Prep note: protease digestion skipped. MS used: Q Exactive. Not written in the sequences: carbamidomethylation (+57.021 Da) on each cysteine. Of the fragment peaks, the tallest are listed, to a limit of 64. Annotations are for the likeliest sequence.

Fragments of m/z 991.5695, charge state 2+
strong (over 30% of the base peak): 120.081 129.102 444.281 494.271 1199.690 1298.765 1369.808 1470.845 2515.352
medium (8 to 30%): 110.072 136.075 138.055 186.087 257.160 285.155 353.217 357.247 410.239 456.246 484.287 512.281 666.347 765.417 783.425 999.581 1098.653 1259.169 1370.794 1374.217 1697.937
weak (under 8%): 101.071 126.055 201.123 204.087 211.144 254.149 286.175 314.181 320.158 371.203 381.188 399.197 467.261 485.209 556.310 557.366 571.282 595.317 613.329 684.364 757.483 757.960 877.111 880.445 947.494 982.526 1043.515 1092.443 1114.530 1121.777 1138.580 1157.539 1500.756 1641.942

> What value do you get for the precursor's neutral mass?
With 1.00728 as the proton mass, (m/z − 1.00728) × 2 = 1981.124 Da.

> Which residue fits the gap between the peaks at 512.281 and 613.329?
Gap: 101.048 | Match: threonine (T) | Residue mass: 101.048

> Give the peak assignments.
357.25 y(3) | 444.28 y(4) | 557.37 y(5) | 757.48 y(7) | 999.58 y(9) | 1098.65 y(10) | 1199.69 y(11) | 1298.77 y(12) | 1369.81 y(13) | 1470.85 y(14) | 186.09 b(3) | 285.16 b(4) | 399.20 b(6) | 512.28 b(7) | 613.33 b(8) | 684.36 b(9) | 783.43 b(10) | 129.10 y(1)-18 | 381.19 b(6)-18 | 494.27 b(7)-18 | 595.32 b(8)-18 | 666.35 b(9)-18 | 765.42 b(10)-18 | 101.07 a(2) | 257.16 a(4) | 371.20 a(6) | 484.29 a(7) | 201.12 int VT | 211.14 int PL | 286.18 int ITA

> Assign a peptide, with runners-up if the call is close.
  GAGVGGITAVTVNQSLLSPLK, very strong

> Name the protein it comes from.
Keratin, type II cytoskeletal 8 (Krt8, P11679), residues 63 to 83.